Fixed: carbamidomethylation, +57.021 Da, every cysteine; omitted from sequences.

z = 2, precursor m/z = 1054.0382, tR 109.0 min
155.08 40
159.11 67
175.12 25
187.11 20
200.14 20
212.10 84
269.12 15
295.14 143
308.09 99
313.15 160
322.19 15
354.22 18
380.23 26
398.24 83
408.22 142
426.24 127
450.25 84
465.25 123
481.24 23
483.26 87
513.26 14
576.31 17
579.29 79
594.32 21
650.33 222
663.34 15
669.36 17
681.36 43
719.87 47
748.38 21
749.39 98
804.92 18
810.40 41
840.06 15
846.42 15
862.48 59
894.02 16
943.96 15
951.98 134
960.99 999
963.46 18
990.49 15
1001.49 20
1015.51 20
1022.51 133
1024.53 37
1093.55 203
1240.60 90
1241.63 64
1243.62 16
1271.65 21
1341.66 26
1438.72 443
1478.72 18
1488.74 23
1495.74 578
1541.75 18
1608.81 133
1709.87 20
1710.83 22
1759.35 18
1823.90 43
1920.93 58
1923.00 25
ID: SVPGGTLGPTFACLVAEQFR
Assignment confidence: 0.99
Monoisotopic mass: 2106.0568 Da
Matched intensity: 75%
Bond coverage: 16 of 19
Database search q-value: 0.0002
Source protein: Peroxinectin, putative (IscW_ISCW007552, B7PUM7)
Position in protein: 711-730
Species: Ixodes scapularis
Measured neutral mass: 2106.062 Da
Order not fixed by the main ion series: S1-V2, T10-F11
Assigned peaks: 175.12 y1, 322.19 y2, 450.25 y3, 579.29 y4, 650.33 y5, 749.39 y6, 862.48 y7, 1022.51 y8, 1093.55 y9, 1341.66 y11, 1438.72 y12, 719.87 y12^2, 1495.74 y13, 748.38 y13^2, 1608.81 y14, 804.92 y14^2, 1709.87 y15, 1823.90 y17, 960.99 y18^2, 187.11 b2, 669.36 b8, 1478.72 y13-NH3, 951.98 y18-H2O^2, 481.24 b6-H2O, 594.32 b7-H2O, 159.11 a2, 155.08 internal PG, 212.10 internal PGG, 313.15 internal PGGT, 426.24 internal PGGTL, 483.26 internal PGGTLG

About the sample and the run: The study identifies saliva proteins secreted by Ixodes scapularis nymph ticks, uninfected or infected with Borrelia burgdorferi, to find candidates linked to Lyme disease transmission. Saliva was collected non-invasively from unfed nymphs, from nymphs fed on rabbits every 12 h through 72 h, and from replete-fed nymphs. Each time point was analysed by LC-MS/MS in triplicate. Conditions of this sample: organism: Ixodes scapularis; material: saliva. Digestion of the proteins employed trypsin. What were the spectra measured on? Q Exactive.